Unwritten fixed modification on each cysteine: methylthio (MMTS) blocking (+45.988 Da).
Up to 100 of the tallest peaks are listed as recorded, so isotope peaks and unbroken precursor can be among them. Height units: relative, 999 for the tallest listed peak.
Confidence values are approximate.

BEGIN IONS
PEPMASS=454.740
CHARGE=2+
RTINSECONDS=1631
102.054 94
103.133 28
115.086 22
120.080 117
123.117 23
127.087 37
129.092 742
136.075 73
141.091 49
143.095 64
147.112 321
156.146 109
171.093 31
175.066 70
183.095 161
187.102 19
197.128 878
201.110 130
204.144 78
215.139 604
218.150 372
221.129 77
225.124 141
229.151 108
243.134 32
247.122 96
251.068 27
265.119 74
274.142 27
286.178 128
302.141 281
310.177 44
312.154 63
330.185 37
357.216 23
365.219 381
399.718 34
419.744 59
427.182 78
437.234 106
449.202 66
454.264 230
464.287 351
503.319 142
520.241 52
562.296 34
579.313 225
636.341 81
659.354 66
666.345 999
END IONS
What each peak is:
a1: 102.05
immonium F: 120.08
y1: 147.11
a2: 215.14
y2: 218.15
b2-H2O: 225.12
b2: 243.13
b3-H2O: 312.15
y3: 365.22
b4-H2O: 427.18
internal SDVF: 449.20
y4: 464.29
y5: 579.31
y6: 666.35
Rank 1: EISDVFAK (near certain, 99%)
Mods: none | Formula: C41H65N9O14 | Theoretical neutral mass: 907.4651 Da | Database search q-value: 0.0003 | Protein match: 6-phosphogluconate dehydrogenase, decarboxylating 1 (GND1, P38720) | Neutral mass: 907.465 Da

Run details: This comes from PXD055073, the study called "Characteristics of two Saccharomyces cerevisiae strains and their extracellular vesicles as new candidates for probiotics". Sample organism: Saccharomyces cerevisiae. The study compares the probiotic properties of two Saccharomyces cerevisiae strains with a commercial probiotic yeast (S. boulardii) and characterises their extracellular vesicles. The vesicles were isolated by multistep filtration and their protein cargo was profiled by LC-MS/MS to find extracellular vesicle marker proteins. Sample details: material: extracellular vesicles. Proteolysis was carried out with trypsin. The mass spectrometer was Q Exactive.